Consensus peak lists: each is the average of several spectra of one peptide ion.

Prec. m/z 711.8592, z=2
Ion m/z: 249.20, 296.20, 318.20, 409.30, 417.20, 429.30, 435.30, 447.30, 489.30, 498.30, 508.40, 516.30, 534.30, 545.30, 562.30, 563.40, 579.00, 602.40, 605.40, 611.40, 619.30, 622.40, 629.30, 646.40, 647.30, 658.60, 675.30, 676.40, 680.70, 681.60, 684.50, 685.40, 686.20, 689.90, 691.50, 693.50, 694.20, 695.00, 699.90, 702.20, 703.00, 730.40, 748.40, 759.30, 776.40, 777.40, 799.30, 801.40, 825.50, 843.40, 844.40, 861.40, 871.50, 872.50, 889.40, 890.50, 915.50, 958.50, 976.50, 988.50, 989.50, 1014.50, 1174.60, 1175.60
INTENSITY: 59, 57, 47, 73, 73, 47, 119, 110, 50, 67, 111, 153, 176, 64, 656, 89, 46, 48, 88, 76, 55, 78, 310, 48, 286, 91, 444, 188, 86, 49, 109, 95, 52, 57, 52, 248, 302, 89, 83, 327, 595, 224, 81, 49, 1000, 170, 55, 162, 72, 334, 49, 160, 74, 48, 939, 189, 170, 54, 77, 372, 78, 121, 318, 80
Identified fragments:
318.20: y3
447.30: y4
562.30: y5
675.30: y6
776.40: y7
889.40: y8
988.50: y9
1174.60: y11
249.20: b2
435.30: b4
534.30: b5
647.30: b6
748.40: b7
861.40: b8
976.50: b9
545.30: y5-NH3
759.30: y7-NH3
871.50: y8-H2O
417.20: b4-H2O
516.30: b5-H2O
730.40: b7-H2O
843.40: b8-H2O
958.50: b9-H2O
619.30: a6
629.30: b6-H2O or y12-H2O^2+
703.00: prec-H2O^2+
563.40: y5 M+1
676.40: y6 M+1
777.40: y7 M+1
844.40: b8-H2O M+1
890.50: y8 M+1
989.50: y9 M+1
1175.60: y11 M+1
Likeliest peptide: FTGEVLTIDENGK
Estimated probability: 0.99
Modified residues: none
Matched intensity: 72%
Source protein: Probable succinate dehydrogenase [ubiquinone] flavoprotein subunit, mitochondrial (sdh1, Q9UTJ7)
Location: 410-422
Species: Schizosaccharomyces pombe

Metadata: The sample originates from Schizosaccharomyces pombe. Method used for fragmentation: CID. The fragment scans are low resolution (about ±0.5 m/z).